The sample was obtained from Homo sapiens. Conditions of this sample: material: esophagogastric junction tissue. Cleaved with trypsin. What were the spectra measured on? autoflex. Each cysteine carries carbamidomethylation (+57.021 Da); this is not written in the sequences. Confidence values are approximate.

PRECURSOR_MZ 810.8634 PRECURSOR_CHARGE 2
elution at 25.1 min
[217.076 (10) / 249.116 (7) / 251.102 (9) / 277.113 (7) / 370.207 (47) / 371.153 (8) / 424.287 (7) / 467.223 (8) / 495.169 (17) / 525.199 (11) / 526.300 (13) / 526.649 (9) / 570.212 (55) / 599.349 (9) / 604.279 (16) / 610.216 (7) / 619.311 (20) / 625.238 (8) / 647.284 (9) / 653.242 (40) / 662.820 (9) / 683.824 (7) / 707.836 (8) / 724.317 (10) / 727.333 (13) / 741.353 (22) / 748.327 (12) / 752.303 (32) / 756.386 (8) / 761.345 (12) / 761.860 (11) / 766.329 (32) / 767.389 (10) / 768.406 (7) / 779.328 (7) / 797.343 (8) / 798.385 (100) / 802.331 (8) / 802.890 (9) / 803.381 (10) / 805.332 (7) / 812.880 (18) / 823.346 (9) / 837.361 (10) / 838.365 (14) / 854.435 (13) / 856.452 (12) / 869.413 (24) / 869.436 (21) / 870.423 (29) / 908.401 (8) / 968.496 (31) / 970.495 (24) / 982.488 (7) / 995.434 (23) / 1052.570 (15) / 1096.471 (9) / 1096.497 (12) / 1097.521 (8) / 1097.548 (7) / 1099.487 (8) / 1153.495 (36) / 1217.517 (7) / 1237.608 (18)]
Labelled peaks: y4+ = 604.279 | y6+ = 798.385 | y7+ = 869.436 | y8+ = 968.496 | y9+ = 1097.548 | b6+ = 653.242 | b7+ = 752.303 | b8+ = 823.346 | b8-H2O+ = 805.332 | a7+ = 724.317 | internal SDYE = 495.169
Call: SASDYEVAPPEYHR (low)
Measured neutral mass: 1619.712 Da